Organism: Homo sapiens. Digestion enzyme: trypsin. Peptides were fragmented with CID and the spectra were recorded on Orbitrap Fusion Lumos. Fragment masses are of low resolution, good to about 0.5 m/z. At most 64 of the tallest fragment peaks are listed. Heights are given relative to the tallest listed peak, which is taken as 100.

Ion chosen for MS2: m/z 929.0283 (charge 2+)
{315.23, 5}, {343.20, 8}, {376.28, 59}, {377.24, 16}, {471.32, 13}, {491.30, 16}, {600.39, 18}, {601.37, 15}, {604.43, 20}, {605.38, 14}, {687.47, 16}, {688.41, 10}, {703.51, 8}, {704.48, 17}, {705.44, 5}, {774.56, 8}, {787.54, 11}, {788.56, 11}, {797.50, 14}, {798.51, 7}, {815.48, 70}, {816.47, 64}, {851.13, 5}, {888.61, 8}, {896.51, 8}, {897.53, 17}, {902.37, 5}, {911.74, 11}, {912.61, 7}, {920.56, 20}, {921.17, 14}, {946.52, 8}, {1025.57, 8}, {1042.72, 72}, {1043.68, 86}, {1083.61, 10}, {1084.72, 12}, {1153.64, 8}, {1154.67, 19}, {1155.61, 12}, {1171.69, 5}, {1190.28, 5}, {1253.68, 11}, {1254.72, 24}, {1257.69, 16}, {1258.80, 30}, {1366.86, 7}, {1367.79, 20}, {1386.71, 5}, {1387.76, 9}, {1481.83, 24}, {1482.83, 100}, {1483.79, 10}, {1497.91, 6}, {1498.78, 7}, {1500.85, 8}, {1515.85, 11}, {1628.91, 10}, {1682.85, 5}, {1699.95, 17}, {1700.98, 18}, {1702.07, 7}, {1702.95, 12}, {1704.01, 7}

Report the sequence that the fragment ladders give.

Precursor: m/z 929.0283; charge: 2+; neutral mass: 1856.042 Da.

Here is the y series, read from the C-terminus and starting from water plus a proton (19.018):
y1 376.28: +357.26 = K(+229.16)
y2 491.30: +115.02 = D
y3 604.43: +113.13 = L/I
y4 703.51: +99.08 = V
y5 774.56: +71.05 = A
y6 888.61: +114.05 = N
y8 1042.72: +154.11 = a gap, perhaps G + P
y10 1257.69: +214.97 = a gap, perhaps N + T, or Q + S
y11 1386.71: +129.02 = E
From the last y ion up to MH+: 470.34 = a gap, perhaps L/I + Q, after taking off the terminal +229.16

Beginning at a proton (1.007), read the b ions from the N-terminus:
b1 343.20: +342.19 = L/I with the terminal +229.16
b2 471.32: +128.12 = Q
b3 600.39: +129.07 = E
b4 687.47: +87.08 = S
b5 815.48: +128.01 = Q
b? 1083.61: +268.13 = a gap, perhaps H + M
b? 1154.67: +71.06 = A
b? 1253.68: +99.01 = V
b? 1366.86: +113.18 = L/I
b? 1481.83: +114.97 = D
Difference between MH+ less water and the last b ion: 357.21 = K(+229.16)

These singly charged ions give only part of the sequence: (tmt)-LQESQ[154.11 Da]NAVLDK(tmt). Mass does not tell L from I, so L stands for either.

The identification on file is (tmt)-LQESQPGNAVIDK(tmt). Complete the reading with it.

- PG: calculated 154.074, observed 154.11
The whole peptide comes to 1856.041 Da, against 1856.042 measured.

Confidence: high, 99%
Peaks accounted for: 315.23 is a1, 343.20 is b1, 376.28 is y1, 377.24 is y1 isotope, 471.32 is b2, 491.30 is y2, 600.39 is b3, 604.43 is y3, 687.47 is b4, 703.51 is y4, 774.56 is y5, 787.54 is a5, 797.50 is b5-H2O, 815.48 is b5, 888.61 is y6, 1025.57 is y8-NH3, 1042.72 is y8, 1083.61 is b8, 1153.64 is y9-NH3, 1154.67 is b9, 1155.61 is b9 isotope, 1253.68 is b10, 1257.69 is y10, 1366.86 is b11, 1386.71 is y11, 1481.83 is b12, 1497.91 is y12-NH3, 1498.78 is y12-NH3 isotope